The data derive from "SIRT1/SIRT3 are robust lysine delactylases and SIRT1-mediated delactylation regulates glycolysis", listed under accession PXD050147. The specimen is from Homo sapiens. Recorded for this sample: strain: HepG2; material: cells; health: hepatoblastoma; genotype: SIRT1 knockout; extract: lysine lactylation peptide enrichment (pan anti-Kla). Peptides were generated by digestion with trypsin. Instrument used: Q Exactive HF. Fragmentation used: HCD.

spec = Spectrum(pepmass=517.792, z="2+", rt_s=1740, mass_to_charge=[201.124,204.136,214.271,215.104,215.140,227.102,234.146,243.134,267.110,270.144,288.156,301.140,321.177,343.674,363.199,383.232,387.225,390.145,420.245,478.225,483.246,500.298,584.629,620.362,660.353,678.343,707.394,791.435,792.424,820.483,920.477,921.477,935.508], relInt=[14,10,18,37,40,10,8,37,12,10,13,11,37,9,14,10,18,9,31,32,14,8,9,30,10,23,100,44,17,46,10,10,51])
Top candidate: VDISK[Lactyl]VSSK (confidence 75%)
Peaks accounted for: 201.124 (IS internal) | 215.104 (b2) | 234.146 (y2) | 270.144 (SK[Lactyl]-H2O internal) | 288.156 (SK[Lactyl] internal) | 321.177 (y3) | 387.225 (SK[Lactyl]V internal) | 420.245 (y4) | 620.362 (y5) | 707.394 (y6) | 820.483 (y7) | 935.508 (y8)